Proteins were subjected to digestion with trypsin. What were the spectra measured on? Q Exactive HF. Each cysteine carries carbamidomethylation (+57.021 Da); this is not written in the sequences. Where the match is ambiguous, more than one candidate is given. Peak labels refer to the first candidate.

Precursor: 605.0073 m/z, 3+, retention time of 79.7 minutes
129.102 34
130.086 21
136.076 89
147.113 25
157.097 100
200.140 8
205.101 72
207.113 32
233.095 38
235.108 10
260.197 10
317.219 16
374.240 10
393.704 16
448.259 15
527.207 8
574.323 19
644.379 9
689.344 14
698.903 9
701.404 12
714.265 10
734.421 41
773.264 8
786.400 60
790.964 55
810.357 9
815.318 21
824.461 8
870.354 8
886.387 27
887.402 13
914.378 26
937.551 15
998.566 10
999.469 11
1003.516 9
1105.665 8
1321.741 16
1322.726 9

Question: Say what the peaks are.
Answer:
y1 +K: 147.113
y2 +I: 260.197
y3 +G: 317.219
y4 +M: 448.259
y6 +PV: 644.379
y7 +G: 701.404
y10 +PSL: 998.566
y13++ +IRE: 698.903
y14++ +A: 734.421
y15++ +I: 790.964
b2 +TM: 233.095
y1-H2O: 129.102
y1-NH3: 130.086
a2: 205.101

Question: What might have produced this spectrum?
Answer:
1. TMIAIREPSLGPVMGIK	99%